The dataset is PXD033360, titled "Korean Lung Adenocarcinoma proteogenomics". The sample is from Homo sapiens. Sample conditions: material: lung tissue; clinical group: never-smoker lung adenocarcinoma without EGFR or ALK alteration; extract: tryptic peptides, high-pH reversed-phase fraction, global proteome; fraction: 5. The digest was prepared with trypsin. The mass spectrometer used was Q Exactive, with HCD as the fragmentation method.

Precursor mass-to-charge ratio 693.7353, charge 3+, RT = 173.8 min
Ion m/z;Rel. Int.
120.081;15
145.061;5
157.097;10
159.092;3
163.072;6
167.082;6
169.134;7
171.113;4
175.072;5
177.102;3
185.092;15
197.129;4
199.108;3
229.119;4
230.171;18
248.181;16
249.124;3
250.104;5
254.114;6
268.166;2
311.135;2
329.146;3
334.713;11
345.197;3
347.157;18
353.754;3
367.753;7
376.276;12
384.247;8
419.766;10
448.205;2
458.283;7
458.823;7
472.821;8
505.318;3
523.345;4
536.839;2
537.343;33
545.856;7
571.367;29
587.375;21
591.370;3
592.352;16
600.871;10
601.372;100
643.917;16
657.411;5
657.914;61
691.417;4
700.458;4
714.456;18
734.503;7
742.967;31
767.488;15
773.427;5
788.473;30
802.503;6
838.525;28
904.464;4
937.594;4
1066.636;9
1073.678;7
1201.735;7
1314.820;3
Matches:
- [TMT6plex]-FK[TMT6plex]PIEQLLGFTPSSG - 99%
Formula: C92[13C]8H157N19[15N]2O26
Share of listed intensity explained: 55%
Cleavages seen: 11 of 14
From protein: Anaphase-promoting complex subunit 16 (ANAPC16, Q96DE5)
Precursor neutral mass: 2078.184 Da
Stretches of unproven order: F1-K2, P3-I4, S14-G15
Interpreted peaks:
  120.081 immonium F
  145.061 y2-H2O
  157.097 int. PS-CO
  163.072 y2
  167.082 int. PS-H2O
  171.113 int. LG
  175.072 int. SS
  185.092 int. PS
  199.108 int. TP
  230.171 whole tag
  249.124 int. FT
  250.104 y3
  329.146 y4-H2O
  347.157 y4
  367.753 b2++
  448.205 y5
  472.821 b4++
  537.343 b5++
  601.372 b6++
  657.914 b7++
  714.456 b8++
  734.503 b2
  742.967 b9++
  1073.678 b5
  1201.735 b6
  1314.820 b7